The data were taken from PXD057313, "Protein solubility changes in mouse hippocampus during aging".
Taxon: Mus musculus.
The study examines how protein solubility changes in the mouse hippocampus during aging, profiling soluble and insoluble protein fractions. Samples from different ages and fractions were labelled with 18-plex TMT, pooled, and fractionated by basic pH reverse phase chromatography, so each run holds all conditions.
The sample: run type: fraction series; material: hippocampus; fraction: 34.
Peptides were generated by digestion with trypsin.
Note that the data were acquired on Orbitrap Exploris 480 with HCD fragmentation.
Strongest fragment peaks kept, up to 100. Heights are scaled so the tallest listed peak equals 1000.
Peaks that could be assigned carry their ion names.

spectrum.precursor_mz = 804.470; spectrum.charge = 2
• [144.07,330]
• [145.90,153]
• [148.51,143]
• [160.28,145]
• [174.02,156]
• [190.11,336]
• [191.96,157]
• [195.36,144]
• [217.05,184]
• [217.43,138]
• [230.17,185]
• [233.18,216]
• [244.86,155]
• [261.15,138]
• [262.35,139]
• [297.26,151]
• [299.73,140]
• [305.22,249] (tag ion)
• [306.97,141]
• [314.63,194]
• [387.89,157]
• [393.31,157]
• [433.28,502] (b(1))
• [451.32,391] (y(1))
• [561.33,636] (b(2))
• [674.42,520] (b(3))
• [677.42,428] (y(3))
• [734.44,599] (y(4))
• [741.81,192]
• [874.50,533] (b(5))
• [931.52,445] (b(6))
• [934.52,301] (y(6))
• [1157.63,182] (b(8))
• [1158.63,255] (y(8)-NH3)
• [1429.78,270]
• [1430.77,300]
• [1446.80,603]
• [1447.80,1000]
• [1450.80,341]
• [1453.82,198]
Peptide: (+304.21)-QQLEAGPEK(+304.21) (0.99)
Modified residues: a TMTpro tag on the N-terminus and a TMTpro tag on K9
Calculated monoisotopic mass: 1606.9176 Da
Species: Mus musculus
Stretches of unproven order: E4-A5, P7-E8